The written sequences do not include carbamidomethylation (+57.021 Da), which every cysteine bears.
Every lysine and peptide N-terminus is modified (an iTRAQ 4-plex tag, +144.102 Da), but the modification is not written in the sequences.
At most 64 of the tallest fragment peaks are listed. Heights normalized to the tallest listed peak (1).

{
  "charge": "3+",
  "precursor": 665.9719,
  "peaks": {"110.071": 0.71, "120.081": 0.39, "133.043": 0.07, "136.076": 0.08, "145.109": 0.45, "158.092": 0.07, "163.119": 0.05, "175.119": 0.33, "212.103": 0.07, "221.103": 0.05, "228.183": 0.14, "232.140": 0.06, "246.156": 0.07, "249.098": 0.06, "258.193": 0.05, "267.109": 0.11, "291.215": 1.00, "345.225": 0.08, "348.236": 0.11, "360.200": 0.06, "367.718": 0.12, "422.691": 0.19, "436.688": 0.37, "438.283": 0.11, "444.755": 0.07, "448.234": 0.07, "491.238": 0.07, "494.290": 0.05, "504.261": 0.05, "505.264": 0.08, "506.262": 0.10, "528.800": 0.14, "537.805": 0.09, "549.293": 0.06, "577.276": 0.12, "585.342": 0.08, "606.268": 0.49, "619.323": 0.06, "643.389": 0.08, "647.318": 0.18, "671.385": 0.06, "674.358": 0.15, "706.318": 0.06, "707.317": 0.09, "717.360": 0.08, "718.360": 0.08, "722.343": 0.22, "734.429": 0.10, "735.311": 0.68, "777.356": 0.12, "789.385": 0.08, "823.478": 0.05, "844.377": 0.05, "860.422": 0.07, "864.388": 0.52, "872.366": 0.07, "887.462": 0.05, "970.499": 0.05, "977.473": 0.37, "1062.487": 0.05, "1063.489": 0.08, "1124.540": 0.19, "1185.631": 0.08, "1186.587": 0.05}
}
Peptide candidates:
- TNMDEHFISAEECLR	99%
PTMs: only the fixed ones; Formula: C80[13C]3H130N23[15N]O29S2; Precursor error: -0.5 ppm; Intensity explained: 56%; Bond coverage: 13 of 14; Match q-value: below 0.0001; Source protein: EF-hand calcium-binding domain-containing protein 6 (Efcab6, Q6P1E8); Taxon: Mus musculus; Precursor neutral mass: 1994.894 Da
Ion assignments:
mz,ion
175.119,y1
448.234,y3
577.276,y4
706.318,y5
777.356,y6
864.388,y7
977.473,y8
1124.540,y9
246.156,b1
360.200,b2
491.238,b3
606.268,b4
735.311,b5
872.366,b6
436.688,b6 2+
158.092,y1-NH3
707.317,a5
844.377,a6
249.098,int EH-H2O
267.109,int EH
110.071,imm. H
120.081,imm. F
133.043,imm. C(cam)
145.109,whole tag

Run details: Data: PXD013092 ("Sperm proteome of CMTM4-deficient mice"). Biological source: Mus musculus. Pooled sperm proteins reduced with DTT, alkylated with iodoacetamide, trypsin digested overnight, iTRAQ labelled; analysed on a Q Exactive. Recorded for this sample: material: sperm; itraq mix: Cmtm4 knockout and wild type. The enzyme used for digestion was trypsin. Data acquired on Q Exactive.